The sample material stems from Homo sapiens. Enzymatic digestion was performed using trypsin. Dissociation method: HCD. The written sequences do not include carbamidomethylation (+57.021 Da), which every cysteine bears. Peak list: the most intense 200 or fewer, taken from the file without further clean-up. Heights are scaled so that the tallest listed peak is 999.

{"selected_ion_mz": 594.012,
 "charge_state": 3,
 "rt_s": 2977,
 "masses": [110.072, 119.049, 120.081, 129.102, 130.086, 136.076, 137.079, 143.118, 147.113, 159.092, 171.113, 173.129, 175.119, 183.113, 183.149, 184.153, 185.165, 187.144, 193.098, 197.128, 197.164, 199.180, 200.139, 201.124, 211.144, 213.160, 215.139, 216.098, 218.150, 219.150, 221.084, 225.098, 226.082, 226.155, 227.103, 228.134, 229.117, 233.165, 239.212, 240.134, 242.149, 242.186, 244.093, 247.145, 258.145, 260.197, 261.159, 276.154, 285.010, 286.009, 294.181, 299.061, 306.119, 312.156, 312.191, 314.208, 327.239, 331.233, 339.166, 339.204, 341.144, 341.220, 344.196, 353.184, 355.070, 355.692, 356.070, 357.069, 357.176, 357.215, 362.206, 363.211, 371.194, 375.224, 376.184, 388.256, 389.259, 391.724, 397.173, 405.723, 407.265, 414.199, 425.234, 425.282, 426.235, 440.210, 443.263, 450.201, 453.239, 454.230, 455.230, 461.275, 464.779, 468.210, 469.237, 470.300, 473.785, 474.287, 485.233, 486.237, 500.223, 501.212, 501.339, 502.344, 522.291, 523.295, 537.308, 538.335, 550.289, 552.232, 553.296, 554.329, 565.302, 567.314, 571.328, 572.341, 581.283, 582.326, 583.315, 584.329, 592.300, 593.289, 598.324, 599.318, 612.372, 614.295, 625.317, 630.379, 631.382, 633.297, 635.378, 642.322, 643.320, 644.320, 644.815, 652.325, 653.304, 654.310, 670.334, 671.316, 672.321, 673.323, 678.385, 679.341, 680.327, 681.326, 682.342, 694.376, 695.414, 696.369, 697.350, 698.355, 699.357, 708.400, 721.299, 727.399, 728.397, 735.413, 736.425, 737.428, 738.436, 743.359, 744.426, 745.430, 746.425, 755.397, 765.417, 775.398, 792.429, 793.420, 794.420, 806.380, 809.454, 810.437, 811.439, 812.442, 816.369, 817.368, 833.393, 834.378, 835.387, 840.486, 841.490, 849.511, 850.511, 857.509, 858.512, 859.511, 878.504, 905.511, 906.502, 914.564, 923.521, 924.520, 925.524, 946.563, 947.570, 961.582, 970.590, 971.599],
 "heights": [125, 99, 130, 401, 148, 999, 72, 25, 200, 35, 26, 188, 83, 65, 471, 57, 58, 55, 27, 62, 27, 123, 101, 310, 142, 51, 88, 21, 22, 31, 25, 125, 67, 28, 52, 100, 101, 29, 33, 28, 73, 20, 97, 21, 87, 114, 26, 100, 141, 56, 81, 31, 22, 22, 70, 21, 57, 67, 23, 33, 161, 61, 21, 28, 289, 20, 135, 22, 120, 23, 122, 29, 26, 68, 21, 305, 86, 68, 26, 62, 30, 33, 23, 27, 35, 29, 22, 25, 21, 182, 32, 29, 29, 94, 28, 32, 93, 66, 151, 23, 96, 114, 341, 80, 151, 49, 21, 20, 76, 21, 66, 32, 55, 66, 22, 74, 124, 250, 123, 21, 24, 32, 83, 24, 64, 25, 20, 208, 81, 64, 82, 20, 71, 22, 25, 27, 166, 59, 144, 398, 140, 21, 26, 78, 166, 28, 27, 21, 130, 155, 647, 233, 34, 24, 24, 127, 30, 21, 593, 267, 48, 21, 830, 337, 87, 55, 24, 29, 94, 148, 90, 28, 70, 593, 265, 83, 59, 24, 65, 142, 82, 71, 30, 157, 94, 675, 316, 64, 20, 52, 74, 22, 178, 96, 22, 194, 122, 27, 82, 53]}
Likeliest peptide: DLKPQN[Deamidated]LLINELGAIK [tentative, 60%]; else DLKPQ[Deamidated]NLLINELGAIK [tentative, 40%]
Too few site-determining ions to place the modification firmly.
Source protein: Cyclin-dependent kinase 3 (CDK3, Q00526); Location: 127-142; Species: Homo sapiens; Observed mass: 1779.014 Da
Fragment assignments (first sequence): 129.102 y1-H2O, 130.086 y1-NH3, 147.113 y1, 201.124 a2, 229.117 b2, 242.149 internal LGA, 242.186 y2-H2O, 260.197 y2, 314.208 y3-NH3, 331.233 y3, 339.204 b3-H2O, 341.144 internal PQN[Deamidated], 341.220 internal LIN, 357.176 internal QN[Deamidated]L, 357.215 b3, 371.194 internal ELGA, 388.256 y4, 389.259 y4 M+1, 405.723 b7²⁺, 414.199 internal NELG, 454.230 internal PQN[Deamidated]L, 455.230 internal PQN[Deamidated]L M+1, 469.237 internal KPQN[Deamidated], 501.339 y5, 502.344 y5 M+1, 554.329 a5, 565.302 b5-NH3, 567.314 b10-NH3²⁺, 582.326 b5, 612.372 y6-H2O, 630.379 y6, 631.382 y6 M+1, 679.341 b6-H2O, 680.327 b6-NH3, 681.326 b6-NH3 M+1, 697.350 b6, 698.355 b6 M+1, 699.357 b6 M+2, 727.399 y7-NH3, 728.397 y7-NH3 M+1, 744.426 y7, 745.430 y7 M+1, 792.429 b7-H2O, 810.437 b7, 811.439 b7 M+1, 812.442 b7 M+2, 840.486 y8-NH3, 841.490 y8-NH3 M+1, 857.509 y8, 858.512 y8 M+1, 859.511 y8 M+2, 905.511 b8-H2O, 906.502 b8-NH3, 923.521 b8, 924.520 b8 M+1, 925.524 b8 M+2, 970.590 y9, 971.599 y9 M+1